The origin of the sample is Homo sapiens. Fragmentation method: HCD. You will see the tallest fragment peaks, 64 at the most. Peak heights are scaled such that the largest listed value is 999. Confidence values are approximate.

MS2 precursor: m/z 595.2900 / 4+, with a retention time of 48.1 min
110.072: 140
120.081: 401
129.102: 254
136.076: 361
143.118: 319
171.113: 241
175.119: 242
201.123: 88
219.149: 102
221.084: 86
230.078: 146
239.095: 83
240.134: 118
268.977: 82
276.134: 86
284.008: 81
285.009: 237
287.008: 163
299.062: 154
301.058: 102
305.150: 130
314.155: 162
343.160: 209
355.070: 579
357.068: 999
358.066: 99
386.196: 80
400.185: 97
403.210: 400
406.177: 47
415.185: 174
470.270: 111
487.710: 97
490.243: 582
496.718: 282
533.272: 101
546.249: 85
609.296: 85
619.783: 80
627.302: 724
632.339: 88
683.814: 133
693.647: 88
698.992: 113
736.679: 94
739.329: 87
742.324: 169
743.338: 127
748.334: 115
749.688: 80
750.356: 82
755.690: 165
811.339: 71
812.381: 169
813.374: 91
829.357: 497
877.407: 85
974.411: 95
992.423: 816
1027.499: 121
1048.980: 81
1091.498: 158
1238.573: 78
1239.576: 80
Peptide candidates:
1. IGINDLEKEGAFVYSDHSPMR	99%
Modifications: none; Formula: C104H160N28O34S; Mass error: -2.7 ppm; Share of listed intensity explained: 63%; Backbone bonds with an ion: 15 of 20; Neutral mass: 2377.131 Da; Order not shown by the fragments: N4-E7, G10-A11, P19-M20
Identified fragments:
110.072 Imm-H
120.081 Imm-F
136.076 Imm-Y
143.118 a2
171.113 b2
175.119 y1
230.078 internal-ND
276.134 internal-GAF
305.150 y5-18^2
314.155 y5^2
343.160 internal-IND
400.185 internal-GIND
403.210 y3
406.177 y7-18^2
415.185 y7^2
487.710 y8-18^2
490.243 y4
496.718 y8^2
546.249 y9^2
609.296 y5-18
619.783 y10^2
627.302 y5
683.814 y12^2
698.992 y18^3
736.679 y19^3
739.329 y13-18^2
742.324 y6
748.334 y13^2
755.690 y20^3
812.381 y14^2
829.357 y7
974.411 y8-18
992.423 y8
1091.498 y9